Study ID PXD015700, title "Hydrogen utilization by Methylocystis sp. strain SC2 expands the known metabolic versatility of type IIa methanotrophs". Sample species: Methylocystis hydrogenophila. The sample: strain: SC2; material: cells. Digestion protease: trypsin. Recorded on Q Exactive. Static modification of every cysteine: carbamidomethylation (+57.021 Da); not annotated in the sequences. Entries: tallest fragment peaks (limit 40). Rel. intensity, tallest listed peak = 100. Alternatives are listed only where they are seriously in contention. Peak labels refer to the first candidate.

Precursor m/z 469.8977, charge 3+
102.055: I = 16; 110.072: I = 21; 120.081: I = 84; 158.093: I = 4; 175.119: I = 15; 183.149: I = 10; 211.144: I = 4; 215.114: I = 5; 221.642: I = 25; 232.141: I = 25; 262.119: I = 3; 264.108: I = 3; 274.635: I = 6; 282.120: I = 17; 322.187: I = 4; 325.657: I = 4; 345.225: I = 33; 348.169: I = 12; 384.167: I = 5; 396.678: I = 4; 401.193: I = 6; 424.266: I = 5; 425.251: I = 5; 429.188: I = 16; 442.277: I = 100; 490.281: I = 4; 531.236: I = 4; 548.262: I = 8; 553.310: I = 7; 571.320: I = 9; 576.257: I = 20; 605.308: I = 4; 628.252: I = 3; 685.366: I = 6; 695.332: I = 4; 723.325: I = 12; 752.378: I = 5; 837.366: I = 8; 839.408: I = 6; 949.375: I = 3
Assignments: 175.119 -> y1 +R, 232.141 -> y2 +G, 345.225 -> y3 +I, 442.277 -> y4 +P, 221.642 -> y4^2+, 571.320 -> y5 +E, 685.366 -> y6 +N, 282.120 -> b3 +SGH, 429.188 -> b4 +F, 576.257 -> b5 +F, 723.325 -> b6 +F, 837.366 -> b7 +N, 158.093 -> y1-17, 215.114 -> y2-17, 424.266 -> y4-18, 425.251 -> y4-17, 553.310 -> y5-18, 264.108 -> b3-18, 401.193 -> a4, 548.262 -> a5, 695.332 -> a6, 183.149 -> int(PI-28), 211.144 -> int(PI), 262.119 -> int(FN), 102.055 -> E immonium, 110.072 -> H immonium, 120.081 -> F immonium
Proposed sequence: SGHFFFNEPIGR, probability 0.99
PTMs: none
Chemical formula: C66H90N18O17
Monoisotopic mass: 1406.6731 Da
Explained intensity: 88%
Cleavages seen: 9 of 11
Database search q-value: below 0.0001
Order not shown by the fragments: S1-H3